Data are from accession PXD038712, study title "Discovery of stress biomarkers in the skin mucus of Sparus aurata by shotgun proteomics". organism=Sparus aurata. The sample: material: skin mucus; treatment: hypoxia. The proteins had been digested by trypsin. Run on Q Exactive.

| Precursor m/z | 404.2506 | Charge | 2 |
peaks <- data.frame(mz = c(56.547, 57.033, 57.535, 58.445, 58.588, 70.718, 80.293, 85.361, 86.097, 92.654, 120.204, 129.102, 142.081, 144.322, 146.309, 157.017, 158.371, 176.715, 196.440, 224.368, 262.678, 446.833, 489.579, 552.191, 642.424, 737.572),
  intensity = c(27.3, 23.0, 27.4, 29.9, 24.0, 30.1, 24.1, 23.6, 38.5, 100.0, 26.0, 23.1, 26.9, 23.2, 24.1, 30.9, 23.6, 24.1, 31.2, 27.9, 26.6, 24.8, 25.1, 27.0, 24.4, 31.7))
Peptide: KPHAKAR
Estimated confidence: weak, 60%
Lower-ranked matches: none in contention
Peak annotations: none made